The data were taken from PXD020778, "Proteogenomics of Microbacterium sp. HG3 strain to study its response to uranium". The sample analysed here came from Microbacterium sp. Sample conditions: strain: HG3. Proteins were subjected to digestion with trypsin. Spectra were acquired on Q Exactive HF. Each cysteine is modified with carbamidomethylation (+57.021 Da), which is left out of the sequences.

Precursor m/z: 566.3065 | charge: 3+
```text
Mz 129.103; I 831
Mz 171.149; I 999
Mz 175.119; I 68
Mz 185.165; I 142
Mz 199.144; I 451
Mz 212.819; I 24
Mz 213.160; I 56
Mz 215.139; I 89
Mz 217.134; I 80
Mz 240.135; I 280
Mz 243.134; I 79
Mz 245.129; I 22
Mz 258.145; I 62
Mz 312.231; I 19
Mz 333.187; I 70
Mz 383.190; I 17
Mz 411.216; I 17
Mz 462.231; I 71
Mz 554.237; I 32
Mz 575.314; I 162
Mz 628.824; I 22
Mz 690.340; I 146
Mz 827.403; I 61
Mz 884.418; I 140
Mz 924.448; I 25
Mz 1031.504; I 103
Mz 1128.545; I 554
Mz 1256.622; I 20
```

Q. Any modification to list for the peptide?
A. None.

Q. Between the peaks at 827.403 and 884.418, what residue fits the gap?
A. Gap of 57.015 observed, consistent with residue mass 57.021 for glycine (G).

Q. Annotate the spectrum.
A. a_2 = 171.149, y_1 = 175.119, internal VI-CO = 185.165, b_2 = 199.144, internal VI = 213.160, internal IE-CO = 215.139, internal PF-CO = 217.134, internal EK-H2O = 240.135, internal IE = 243.134, internal PF = 245.129, internal EK = 258.145, b_3 = 312.231, y_3 = 333.187, y_4 = 462.231, internal PFGHD = 554.237, y_5 = 575.314, y_11 2+ = 628.824, y_6 = 690.340, y_7 = 827.403, y_8 = 884.418, y_9 = 1031.504, y_10 = 1128.545

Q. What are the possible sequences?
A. VVIEKPFGHDLESAR [99%]

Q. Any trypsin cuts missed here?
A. There are none.

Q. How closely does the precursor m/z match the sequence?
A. The error is +1.9 ppm relative to the theoretical m/z of 566.3054.

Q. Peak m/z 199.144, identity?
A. mz=199.144; ion=b_2; description=the first 2 residues (VV), charge 1+